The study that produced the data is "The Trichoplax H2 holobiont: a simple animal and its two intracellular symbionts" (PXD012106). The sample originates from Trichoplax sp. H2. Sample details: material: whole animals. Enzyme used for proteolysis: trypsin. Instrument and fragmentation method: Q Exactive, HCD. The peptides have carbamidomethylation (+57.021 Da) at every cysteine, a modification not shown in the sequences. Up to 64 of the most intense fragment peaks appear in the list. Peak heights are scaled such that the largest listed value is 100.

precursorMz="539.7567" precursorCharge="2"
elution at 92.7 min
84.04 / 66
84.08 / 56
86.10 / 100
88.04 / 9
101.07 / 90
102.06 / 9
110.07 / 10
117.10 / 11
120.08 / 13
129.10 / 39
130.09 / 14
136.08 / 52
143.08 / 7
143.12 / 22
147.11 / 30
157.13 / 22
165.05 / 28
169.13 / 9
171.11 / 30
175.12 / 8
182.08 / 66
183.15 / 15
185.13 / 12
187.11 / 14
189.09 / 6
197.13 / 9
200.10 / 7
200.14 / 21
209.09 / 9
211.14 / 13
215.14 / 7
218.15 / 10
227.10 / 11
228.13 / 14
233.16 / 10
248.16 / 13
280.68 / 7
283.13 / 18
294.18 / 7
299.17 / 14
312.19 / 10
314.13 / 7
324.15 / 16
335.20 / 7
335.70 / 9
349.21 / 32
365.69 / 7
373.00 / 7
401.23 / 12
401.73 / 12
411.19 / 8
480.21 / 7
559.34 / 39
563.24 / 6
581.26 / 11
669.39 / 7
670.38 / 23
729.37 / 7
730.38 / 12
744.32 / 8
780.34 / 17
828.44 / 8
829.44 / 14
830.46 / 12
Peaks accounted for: 182.08 (y1), 283.13 (y2), 780.34 (y7), 171.11 (b2), 299.17 (b3), 143.12 (a2), 84.04 (imm E-H2O), 101.07 (imm Q), 102.06 (imm E), 136.08 (imm Y)
Shortlist: {"VAQPPESSTY": "90%"}
Mods: none
Elemental formula: C47H71N11O18
Monoisotopic mass: 1077.4979 Da
Precursor mass error: +0.9 ppm
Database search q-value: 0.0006
From protein: UBC core domain-containing protein (TRIADDRAFT_63282, B3RVT1)
Residues: 133-142
Observed mass: 1077.499 Da
Stretches of unproven order: V1-A2, P4-S8
Likely interfering peptide: KKELDDVVQPITTK [z=3] - 147.11 (y1), 248.16 (y2), 349.21 (y3), 559.34 (y5), 729.37 (b6), 828.44 (b7)